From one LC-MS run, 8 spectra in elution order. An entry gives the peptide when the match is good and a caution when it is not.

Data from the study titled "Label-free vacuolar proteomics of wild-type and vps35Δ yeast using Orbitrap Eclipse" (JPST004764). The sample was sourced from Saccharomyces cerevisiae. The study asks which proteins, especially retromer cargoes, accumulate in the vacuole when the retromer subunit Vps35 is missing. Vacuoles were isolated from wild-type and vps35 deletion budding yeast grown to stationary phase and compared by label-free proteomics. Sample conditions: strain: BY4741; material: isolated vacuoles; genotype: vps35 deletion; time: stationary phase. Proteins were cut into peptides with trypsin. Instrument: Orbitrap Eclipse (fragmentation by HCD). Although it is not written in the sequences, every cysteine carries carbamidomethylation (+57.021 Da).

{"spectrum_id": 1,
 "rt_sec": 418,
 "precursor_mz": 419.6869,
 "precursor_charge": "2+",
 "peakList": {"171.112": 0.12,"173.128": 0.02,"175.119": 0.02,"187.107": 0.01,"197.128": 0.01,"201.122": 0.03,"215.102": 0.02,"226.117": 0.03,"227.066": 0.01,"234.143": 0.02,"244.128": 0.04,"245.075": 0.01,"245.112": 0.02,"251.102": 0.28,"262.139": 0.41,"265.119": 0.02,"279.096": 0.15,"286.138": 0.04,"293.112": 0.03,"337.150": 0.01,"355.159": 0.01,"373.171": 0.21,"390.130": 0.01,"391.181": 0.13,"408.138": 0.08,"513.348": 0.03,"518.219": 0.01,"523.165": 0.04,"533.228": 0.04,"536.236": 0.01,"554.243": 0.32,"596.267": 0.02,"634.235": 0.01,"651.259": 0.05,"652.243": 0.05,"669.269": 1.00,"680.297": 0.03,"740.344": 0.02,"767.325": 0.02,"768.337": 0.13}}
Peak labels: nothing assigned
Candidate: no peptide assigned
Several fragments fit a peptide of similar m/z: AVDYEDK, charge 2, m/z 420.19; its peaks: b2 171.112; y2 262.139; b3 286.138; y3 391.181; y4 554.243; y5 669.269; y6 768.337

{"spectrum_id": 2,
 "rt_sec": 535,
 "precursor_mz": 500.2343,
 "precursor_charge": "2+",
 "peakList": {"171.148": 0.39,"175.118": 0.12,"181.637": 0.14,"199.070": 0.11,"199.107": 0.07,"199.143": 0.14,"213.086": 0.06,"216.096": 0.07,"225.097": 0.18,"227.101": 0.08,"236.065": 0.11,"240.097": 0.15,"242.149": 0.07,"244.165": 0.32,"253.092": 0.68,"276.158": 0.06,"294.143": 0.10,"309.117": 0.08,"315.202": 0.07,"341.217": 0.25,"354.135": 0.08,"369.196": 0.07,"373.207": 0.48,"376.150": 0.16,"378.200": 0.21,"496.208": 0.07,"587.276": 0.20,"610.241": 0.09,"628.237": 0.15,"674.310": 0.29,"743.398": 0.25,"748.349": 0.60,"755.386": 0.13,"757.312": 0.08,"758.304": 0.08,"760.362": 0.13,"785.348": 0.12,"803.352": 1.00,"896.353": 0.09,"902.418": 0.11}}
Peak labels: nothing assigned
Candidate: unidentified

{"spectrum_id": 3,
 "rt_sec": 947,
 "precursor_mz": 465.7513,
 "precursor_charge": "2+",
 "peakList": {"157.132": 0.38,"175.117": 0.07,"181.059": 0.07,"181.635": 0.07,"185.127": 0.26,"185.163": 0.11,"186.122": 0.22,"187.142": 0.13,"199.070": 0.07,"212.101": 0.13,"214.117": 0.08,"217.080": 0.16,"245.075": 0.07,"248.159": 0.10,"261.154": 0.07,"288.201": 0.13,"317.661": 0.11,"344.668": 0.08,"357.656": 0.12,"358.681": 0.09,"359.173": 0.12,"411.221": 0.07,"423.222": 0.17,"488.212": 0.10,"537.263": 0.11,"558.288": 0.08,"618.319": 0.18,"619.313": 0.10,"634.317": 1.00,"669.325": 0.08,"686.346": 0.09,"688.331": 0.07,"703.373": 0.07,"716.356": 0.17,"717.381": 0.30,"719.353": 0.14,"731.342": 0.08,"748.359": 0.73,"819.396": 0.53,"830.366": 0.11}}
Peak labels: nothing assigned
Candidate: no confident match
Several fragments fit a peptide of similar m/z: LANPNFEK, charge 2, m/z 466.74; its peaks: b2 185.127; y3 423.222; y4 537.263; y5 634.317; y6 748.359; y7 819.396

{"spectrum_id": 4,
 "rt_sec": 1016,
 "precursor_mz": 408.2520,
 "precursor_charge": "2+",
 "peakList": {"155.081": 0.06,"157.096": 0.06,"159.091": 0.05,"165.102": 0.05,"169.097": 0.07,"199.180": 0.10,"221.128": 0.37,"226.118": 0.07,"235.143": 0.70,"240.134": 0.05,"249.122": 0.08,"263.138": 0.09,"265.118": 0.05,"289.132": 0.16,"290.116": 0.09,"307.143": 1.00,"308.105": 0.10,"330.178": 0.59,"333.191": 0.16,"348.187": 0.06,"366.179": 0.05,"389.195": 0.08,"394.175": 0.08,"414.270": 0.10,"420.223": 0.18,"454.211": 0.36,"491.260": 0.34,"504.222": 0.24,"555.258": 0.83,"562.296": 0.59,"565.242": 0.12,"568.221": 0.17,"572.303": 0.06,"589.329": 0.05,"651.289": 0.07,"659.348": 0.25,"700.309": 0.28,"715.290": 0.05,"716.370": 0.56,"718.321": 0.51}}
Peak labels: y3 +SNK 348.187; y5 +QI 589.329; y3-H2O 330.178; y5-NH3 572.303; a2 199.180
Candidate: LLQISNK
Confidence: unlikely, 25%

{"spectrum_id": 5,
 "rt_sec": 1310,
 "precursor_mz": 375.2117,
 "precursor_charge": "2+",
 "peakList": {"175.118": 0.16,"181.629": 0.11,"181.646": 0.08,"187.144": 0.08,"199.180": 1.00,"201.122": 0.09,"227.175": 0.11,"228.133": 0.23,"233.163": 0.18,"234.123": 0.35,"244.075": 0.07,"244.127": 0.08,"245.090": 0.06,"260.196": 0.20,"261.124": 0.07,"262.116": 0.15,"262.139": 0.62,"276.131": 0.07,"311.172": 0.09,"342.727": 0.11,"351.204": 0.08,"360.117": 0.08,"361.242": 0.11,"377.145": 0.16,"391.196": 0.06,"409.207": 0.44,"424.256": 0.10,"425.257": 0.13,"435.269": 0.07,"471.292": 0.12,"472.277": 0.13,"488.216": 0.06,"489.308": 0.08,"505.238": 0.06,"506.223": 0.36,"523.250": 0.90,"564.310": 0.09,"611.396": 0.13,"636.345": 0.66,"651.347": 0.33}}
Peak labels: nothing assigned
Candidate: no confident match

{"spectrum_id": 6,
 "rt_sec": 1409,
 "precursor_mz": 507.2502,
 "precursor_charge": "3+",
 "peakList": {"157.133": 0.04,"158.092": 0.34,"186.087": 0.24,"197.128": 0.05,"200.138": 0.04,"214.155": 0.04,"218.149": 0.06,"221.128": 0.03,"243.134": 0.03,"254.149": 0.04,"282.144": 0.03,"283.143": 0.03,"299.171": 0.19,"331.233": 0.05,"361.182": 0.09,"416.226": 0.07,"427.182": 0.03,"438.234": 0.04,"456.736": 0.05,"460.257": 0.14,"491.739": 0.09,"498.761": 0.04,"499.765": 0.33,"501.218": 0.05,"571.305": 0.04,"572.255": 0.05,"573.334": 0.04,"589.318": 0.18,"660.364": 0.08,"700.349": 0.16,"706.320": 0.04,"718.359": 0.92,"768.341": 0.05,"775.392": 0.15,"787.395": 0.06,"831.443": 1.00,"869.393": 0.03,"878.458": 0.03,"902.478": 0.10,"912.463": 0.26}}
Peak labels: nothing assigned
Candidate: no confident match

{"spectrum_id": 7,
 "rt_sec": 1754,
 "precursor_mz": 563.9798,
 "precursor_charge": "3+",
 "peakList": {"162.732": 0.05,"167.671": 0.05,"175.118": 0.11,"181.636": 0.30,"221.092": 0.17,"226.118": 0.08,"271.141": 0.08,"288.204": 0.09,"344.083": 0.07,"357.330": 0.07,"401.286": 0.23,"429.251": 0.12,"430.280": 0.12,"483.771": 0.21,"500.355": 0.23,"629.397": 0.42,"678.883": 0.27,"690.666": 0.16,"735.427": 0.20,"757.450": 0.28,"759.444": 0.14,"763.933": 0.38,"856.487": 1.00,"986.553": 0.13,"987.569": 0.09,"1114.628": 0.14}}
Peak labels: nothing assigned
Candidate: no reliable match

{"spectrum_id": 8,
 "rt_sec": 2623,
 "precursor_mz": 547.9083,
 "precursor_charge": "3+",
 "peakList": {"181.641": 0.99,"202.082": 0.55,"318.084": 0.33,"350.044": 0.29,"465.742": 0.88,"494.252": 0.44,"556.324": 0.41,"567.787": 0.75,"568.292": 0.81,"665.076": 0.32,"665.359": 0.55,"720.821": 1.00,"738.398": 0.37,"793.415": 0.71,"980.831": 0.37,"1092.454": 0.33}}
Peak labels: nothing assigned
Candidate: unassigned